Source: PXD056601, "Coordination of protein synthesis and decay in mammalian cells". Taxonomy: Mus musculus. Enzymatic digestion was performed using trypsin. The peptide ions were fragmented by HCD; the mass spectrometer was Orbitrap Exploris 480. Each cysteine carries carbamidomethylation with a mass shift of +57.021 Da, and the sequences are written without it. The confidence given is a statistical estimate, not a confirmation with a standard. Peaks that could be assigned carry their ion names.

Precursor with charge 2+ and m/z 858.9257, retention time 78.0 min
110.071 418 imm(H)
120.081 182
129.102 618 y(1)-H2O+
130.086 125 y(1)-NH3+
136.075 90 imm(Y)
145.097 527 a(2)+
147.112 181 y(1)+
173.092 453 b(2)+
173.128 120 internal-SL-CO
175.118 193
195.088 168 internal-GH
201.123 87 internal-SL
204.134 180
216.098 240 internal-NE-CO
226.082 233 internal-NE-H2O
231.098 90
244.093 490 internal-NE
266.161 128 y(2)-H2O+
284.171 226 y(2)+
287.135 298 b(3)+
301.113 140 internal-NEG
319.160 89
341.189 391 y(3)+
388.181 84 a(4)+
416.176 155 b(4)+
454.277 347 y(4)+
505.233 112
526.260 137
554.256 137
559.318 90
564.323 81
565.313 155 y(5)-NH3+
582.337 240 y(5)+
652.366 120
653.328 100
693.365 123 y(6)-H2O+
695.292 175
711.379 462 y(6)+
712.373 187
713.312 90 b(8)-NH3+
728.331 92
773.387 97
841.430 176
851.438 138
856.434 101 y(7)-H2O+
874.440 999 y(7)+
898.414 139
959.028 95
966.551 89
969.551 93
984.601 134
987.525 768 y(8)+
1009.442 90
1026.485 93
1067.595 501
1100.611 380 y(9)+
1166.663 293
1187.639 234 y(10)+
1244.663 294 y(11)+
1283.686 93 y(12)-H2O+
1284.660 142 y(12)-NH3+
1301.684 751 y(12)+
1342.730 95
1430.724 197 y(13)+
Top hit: TANEGGSLLYEQLGHK (90%)
Backbone bonds with an ion: 14 of 15
Source protein: Sodium-coupled neutral amino acid symporter 2 (Slc38a2, Q8CFE6)
Precursor neutral mass: 1715.837 Da
Stretches of unproven order: T1-A2